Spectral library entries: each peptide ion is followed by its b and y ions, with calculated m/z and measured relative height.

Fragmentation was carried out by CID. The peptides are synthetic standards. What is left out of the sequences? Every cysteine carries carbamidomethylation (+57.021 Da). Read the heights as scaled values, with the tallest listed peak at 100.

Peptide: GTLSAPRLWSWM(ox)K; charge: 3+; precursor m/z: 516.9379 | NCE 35
- 147.113: 1 y1
- 159.076: 3 b2
- 272.160: 2 b3
- 284.133: 1 y4^2
- 294.148: 1 y2
- 342.195: 1 b7^2
- 359.193: 4 b4
- 377.173: 1 y5^2
- 430.230: 6 b5
- 433.715: 1 y6^2
- 480.228: 2 y3
- 491.777: 3 b9^2
- 527.282: 1 b6
- 535.293: 1 b10^2
- 560.292: 28 y8^2
- 567.260: 2 y4
- 595.811: 28 y9^2
- 628.333: 1 b11^2
- 639.327: 100 y10^2
- 683.383: 1 b7
- 695.869: 89 y11^2
- 701.850: 2 b12^2
- 746.392: 1 y12^2
- 753.339: 1 y5
- 796.468: 1 b8
- 866.423: 1 y6
- 982.547: 1 b9

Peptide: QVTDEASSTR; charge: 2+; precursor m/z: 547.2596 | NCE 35
- 175.119: 7 y1
- 228.134: 17 b2
- 276.167: 15 y2
- 329.182: 7 b3
- 363.199: 45 y3
- 383.172: 2 y7^2
- 433.696: 46 y8^2
- 444.209: 5 b4
- 450.231: 91 y4
- 521.268: 100 y5
- 573.251: 5 b5
- 644.289: 4 b6
- 650.310: 31 y6
- 731.321: 4 b7
- 765.337: 28 y7
- 818.353: 1 b8
- 866.385: 69 y8
- 919.400: 6 b9
- 965.453: 1 y9

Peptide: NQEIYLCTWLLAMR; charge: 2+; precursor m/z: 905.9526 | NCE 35
- 306.159: 8 y2
- 372.151: 19 b3
- 377.197: 33 y3
- 485.235: 22 b4
- 490.281: 33 y4
- 582.307: 2 y9^2
- 603.365: 34 y5
- 648.299: 16 b5
- 720.381: 2 y11^2
- 761.383: 30 b6
- 789.444: 28 y6
- 848.931: 9 y13^2
- 890.492: 33 y7
- 921.413: 7 b7
- 1022.461: 12 b8
- 1050.522: 75 y8
- 1163.606: 56 y9
- 1208.541: 15 b9
- 1321.625: 22 b10
- 1326.670: 100 y10
- 1434.709: 28 b11
- 1439.754: 25 y11
- 1505.746: 17 b12
- 1568.796: 21 y12
- 1636.786: 8 b13

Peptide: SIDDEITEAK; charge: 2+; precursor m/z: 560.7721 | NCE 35
- 201.123: 13 b2
- 218.150: 3 y2
- 281.166: 1 y5^2
- 316.150: 4 b3
- 345.687: 1 y6^2
- 347.193: 4 y3
- 403.201: 1 y7^2
- 431.177: 3 b4
- 448.240: 12 y4
- 460.714: 1 y8^2
- 517.256: 2 y9^2
- 561.324: 1 y5
- 673.304: 5 b6
- 690.367: 5 y6
- 774.352: 2 b7
- 805.394: 10 y7
- 903.394: 3 b8
- 920.421: 100 y8
- 974.431: 2 b9
- 1033.505: 1 y9

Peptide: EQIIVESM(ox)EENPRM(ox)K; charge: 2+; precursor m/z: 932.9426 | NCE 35
- 258.108: 1 b2
- 294.148: 5 y2
- 371.193: 18 b3
- 450.249: 5 y3
- 484.277: 30 b4
- 547.302: 100 y4
- 577.252: 2 y9^2
- 583.345: 19 b5
- 641.774: 7 y10^2
- 661.345: 79 y5
- 691.308: 27 y11^2
- 712.388: 21 b6
- 747.850: 39 y12^2
- 786.372: 3 b13^2
- 790.388: 39 y6
- 799.420: 13 b7
- 804.392: 40 y13^2
- 919.430: 33 y7
- 946.455: 13 b8
- 1066.466: 15 y8
- 1075.498: 13 b9
- 1153.498: 70 y9
- 1204.540: 33 b10
- 1282.540: 64 y10
- 1318.583: 66 b11
- 1381.609: 61 y11
- 1415.636: 1 b12
- 1494.693: 16 y12
- 1571.737: 8 b13
- 1607.777: 4 y13
- 1718.772: 4 b14

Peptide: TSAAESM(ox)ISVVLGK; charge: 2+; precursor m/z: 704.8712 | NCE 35
- 204.134: 22 y2
- 260.124: 22 b3
- 317.218: 100 y3
- 331.161: 9 b4
- 358.239: 8 y7^2
- 416.287: 57 y4
- 460.204: 30 b5
- 475.273: 28 y9^2
- 515.355: 15 y5
- 547.236: 12 b6
- 575.313: 33 y11^2
- 602.387: 56 y6
- 610.831: 31 y12^2
- 654.347: 19 y13^2
- 694.271: 16 b7
- 715.471: 14 y7
- 807.355: 24 b8
- 862.507: 19 y8
- 894.387: 10 b9
- 949.539: 55 y9
- 993.456: 30 b10
- 1078.581: 35 y10
- 1092.524: 43 b11
- 1149.618: 31 y11
- 1205.608: 51 b12
- 1220.656: 3 y12
- 1262.630: 24 b13
- 1307.688: 1 y13

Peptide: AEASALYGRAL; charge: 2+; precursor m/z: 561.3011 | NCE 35
- 201.087: 13 b2
- 203.139: 8 y2
- 272.124: 14 b3
- 290.166: 1 y5^2
- 359.156: 20 b4
- 359.240: 20 y3
- 382.227: 1 y7^2
- 416.262: 100 y4
- 430.193: 24 b5
- 460.235: 26 b9^2
- 461.261: 10 y9^2
- 495.754: 68 b10^2
- 543.277: 57 b6
- 579.325: 99 y5
- 692.409: 61 y6
- 706.341: 50 b7
- 763.362: 22 b8
- 763.446: 22 y7
- 850.478: 20 y8
- 919.463: 32 b9
- 921.515: 22 y9
- 990.500: 22 b10
- 1050.558: 1 y10

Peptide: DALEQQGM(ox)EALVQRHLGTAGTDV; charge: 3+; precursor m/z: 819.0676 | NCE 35
- 233.113: 1 y2
- 300.155: 6 b3
- 334.161: 1 y3
- 391.182: 1 y4
- 429.198: 9 b4
- 462.219: 1 y5
- 513.770: 1 y10^2
- 557.257: 4 b5
- 563.267: 1 y6
- 577.799: 2 y11^2
- 620.289: 2 y7
- 627.333: 6 y12^2
- 683.875: 5 y13^2
- 685.315: 7 b6
- 719.394: 12 y14^2
- 733.373: 1 y8
- 742.337: 3 b7
- 783.915: 4 y15^2
- 793.386: 1 b14^2
- 857.433: 4 y16^2
- 870.432: 1 y9
- 885.944: 68 y17^2
- 889.372: 2 b8
- 918.457: 3 b16^2
- 946.968: 4 b17^2
- 949.973: 31 y18^2
- 997.492: 3 b18^2
- 1014.002: 100 y19^2
- 1018.415: 1 b9
- 1026.533: 1 y10
- 1033.010: 5 b19^2
- 1061.521: 10 b20^2
- 1078.524: 99 y20^2
- 1089.452: 1 b10
- 1112.045: 6 b21^2
- 1135.066: 12 y21^2
- 1154.591: 1 y11
- 1169.558: 7 b22^2
- 1170.584: 2 y22^2
- 1202.536: 1 b11
- 1253.660: 1 y12
- 1301.604: 1 b12
- 1366.744: 1 y13
- 1429.663: 1 b13
- 1437.781: 1 y14

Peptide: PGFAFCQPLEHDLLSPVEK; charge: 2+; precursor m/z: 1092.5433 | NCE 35
- 373.187: 8 b4
- 375.224: 2 y3
- 472.277: 52 y4
- 519.285: 1 y9^2
- 520.255: 13 b5
- 559.309: 42 y5
- 583.806: 1 y10^2
- 640.348: 2 y11^2
- 642.795: 1 b11^2
- 672.393: 10 y6
- 680.286: 20 b6
- 700.309: 7 b12^2
- 785.477: 30 y7
- 808.345: 41 b7
- 813.393: 4 b14^2
- 832.919: 5 y14^2
- 856.909: 4 b15^2
- 900.504: 18 y8
- 905.397: 19 b8
- 905.435: 19 b16^2
- 906.453: 12 y15^2
- 941.972: 20 y16^2
- 954.969: 8 b17^2
- 1015.506: 6 y17^2
- 1018.482: 14 b9
- 1019.491: 39 b18^2
- 1037.563: 40 y9
- 1044.017: 18 y18^2
- 1147.524: 15 b10
- 1166.605: 17 y10
- 1279.689: 8 y11
- 1284.583: 14 b11
- 1376.742: 100 y12
- 1399.610: 29 b12
- 1504.801: 7 y13
- 1512.694: 23 b13
- 1625.778: 39 b14
- 1664.831: 20 y14
- 1712.810: 43 b15
- 1809.863: 1 b16
- 1811.900: 5 y15
- 1882.937: 1 y16
- 1908.931: 1 b17

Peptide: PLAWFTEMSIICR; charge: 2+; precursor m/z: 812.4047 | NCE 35
- 282.181: 18 b3
- 335.150: 13 y2
- 390.199: 1 y6^2
- 448.234: 32 y3
- 468.261: 17 b4
- 505.244: 1 y8^2
- 561.318: 27 y4
- 615.329: 29 b5
- 648.350: 42 y5
- 671.818: 3 y10^2
- 707.336: 5 y11^2
- 716.377: 15 b6
- 779.390: 43 y6
- 845.419: 11 b7
- 908.433: 33 y7
- 976.460: 17 b8
- 1009.481: 100 y8
- 1063.492: 11 b9
- 1156.549: 88 y9
- 1176.576: 5 b10
- 1289.660: 7 b11
- 1342.628: 43 y10
- 1413.665: 37 y11
- 1449.691: 3 b12
- 1526.749: 2 y12

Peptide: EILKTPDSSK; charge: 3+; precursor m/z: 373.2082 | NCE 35
- 147.113: 19 y1
- 161.092: 1 y3^2
- 234.145: 1 y2
- 243.134: 5 b2
- 267.132: 14 y5^2
- 317.656: 77 y6^2
- 321.177: 5 y3
- 341.710: 5 b6^2
- 356.218: 11 b3
- 381.703: 100 y7^2
- 399.224: 1 b7^2
- 436.204: 6 y4
- 438.245: 39 y8^2
- 484.313: 3 b4
- 486.256: 8 b9^2
- 533.257: 16 y5
- 585.361: 1 b5
- 634.304: 2 y6

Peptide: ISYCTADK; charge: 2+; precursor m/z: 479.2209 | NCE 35
- 147.113: 2 y1
- 201.123: 22 b2
- 217.616: 1 y4^2
- 262.140: 4 y2
- 333.177: 2 y3
- 364.187: 1 b3
- 379.163: 20 y6^2
- 422.679: 3 y7^2
- 434.225: 8 y4
- 524.217: 3 b4
- 594.255: 18 y5
- 625.265: 1 b5
- 696.302: 2 b6
- 757.319: 100 y6
- 811.329: 4 b7
- 844.351: 48 y7